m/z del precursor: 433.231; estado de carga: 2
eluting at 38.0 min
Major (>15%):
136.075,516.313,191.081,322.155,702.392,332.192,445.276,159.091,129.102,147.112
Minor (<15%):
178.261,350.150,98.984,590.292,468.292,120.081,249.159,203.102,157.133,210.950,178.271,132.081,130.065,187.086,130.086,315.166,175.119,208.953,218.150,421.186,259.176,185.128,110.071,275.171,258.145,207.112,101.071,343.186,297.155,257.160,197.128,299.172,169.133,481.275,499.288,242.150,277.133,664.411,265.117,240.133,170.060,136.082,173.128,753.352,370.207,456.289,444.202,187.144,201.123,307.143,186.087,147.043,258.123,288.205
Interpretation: YWALGQK (confident, 99%)
Calculated monoisotopic mass: 864.4494 Da | Intensity explained: 62% | Backbone bonds with an ion: 6 of 6 | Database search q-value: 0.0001 | Observed mass: 864.447 Da | Order taken from the database: none
Interpreted peaks:
ion	m/z
immonium Q	101.071
y_1-H2O	129.102
y_1-NH3	130.086
immonium Y	136.075
y_1	147.112
int(AL-CO)	157.133
immonium W	159.091
int(AL)	185.128
int(GQ)	186.087
int(ALG)	242.150
y_2-H2O	257.160
int(WA)	258.123
y_2-NH3	258.145
y_2	275.171
int(LGQ)	299.172
y_3-NH3	315.166
a_2	322.155
y_3	332.192
y_6-NH3++	343.186
b_2	350.150
int(ALGQ)	370.207
b_3	421.186
y_4	445.276
y_5-NH3	499.288
y_5	516.313
y_6	702.392

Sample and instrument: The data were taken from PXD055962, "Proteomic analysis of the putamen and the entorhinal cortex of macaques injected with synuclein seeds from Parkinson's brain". Protein digestion was performed with trypsin. Mass spectrometer: Orbitrap Fusion Lumos. Fragmentation method: HCD.